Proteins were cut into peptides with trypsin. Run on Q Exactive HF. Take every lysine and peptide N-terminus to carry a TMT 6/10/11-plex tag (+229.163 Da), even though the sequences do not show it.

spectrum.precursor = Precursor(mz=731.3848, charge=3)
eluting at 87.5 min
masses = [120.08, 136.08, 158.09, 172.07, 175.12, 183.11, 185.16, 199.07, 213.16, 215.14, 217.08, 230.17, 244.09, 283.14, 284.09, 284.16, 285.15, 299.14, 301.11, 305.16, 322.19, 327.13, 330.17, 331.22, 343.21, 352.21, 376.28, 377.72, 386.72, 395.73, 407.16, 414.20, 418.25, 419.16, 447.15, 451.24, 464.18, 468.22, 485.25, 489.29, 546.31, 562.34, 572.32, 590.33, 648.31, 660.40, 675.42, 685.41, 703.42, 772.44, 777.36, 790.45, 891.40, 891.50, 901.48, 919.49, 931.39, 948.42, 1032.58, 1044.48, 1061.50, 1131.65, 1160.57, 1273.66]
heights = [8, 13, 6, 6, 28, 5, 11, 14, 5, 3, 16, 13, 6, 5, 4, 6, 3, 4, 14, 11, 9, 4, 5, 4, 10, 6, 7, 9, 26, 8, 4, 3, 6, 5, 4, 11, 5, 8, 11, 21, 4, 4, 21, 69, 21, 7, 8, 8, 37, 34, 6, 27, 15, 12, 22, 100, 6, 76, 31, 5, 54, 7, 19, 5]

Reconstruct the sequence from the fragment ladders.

For precursor m/z 731.3848 and charge 3+: neutral mass 2191.133 Da.

For the y series, read from the C-terminus and start from water plus a proton (19.018):
y1 175.12: +156.10 = R
y2 322.19: +147.07 = F
y3 485.25: +163.06 = Y
y4 648.31: +163.06 = Y
y5 777.36: +129.05 = E
y6 891.40: +114.04 = N
y7 948.42: +57.02 = G
y8 1061.50: +113.08 = L/I
y9 1160.57: +99.07 = V
y10 1273.66: +113.09 = L/I
What is left from the last y ion to MH+: 918.48 = residues left unassigned

The b ladder begins at 1.007 (a proton) and is read from the N-terminus:
b1 331.22: +330.21 = T with the terminal +229.16
b2 418.25: +87.03 = S
b3 489.29: +71.04 = A
b4 590.33: +101.04 = T
b5 703.42: +113.09 = L/I
b6 790.45: +87.03 = S
b7 919.49: +129.04 = E
b8 1032.58: +113.09 = L/I
b9 1131.65: +99.07 = V

The peptide comes out as TSATISELVIGNEYYFR, calculated mass 2191.136 Da. The ladders do not distinguish L from I.

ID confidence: 99%
Peak labels: b7 919.49; y7 948.42; b4 590.33; y8 1061.50; b5 703.42; b6-H2O 772.44; b8 1032.58; y1 175.12; b6 790.45; b7-H2O 901.48; y4 648.31; b4-H2O 572.32; b3 489.29; y9 1160.57; int(SE) 217.08; y6 891.40; int(SE-H2O) 199.07; int(GNE) 301.11; Y immonium 136.08; intact tag 230.17; a7 891.50; y3 485.25; y2-NH3 305.16; int(LV-CO) 185.16; y2 322.19; F immonium 120.08; a5 675.42; y3-NH3 468.22; b5-H2O 685.41; b9 1131.65; int(GN) 172.07; y7-NH3 931.39; y5 777.36; b2 418.25; y1-NH3 158.09; int(NE) 244.09; int(ISE) 330.17; int(LV) 213.16; y8-NH3 1044.48; int(GNEY) 464.18; y10 1273.66; b1 331.22; a4 562.34; int(NEY) 407.16; int(YY) 327.13; int(YY-CO) 299.14; int(IGNE) 414.20; int(TI) 215.14; int(IGN) 285.15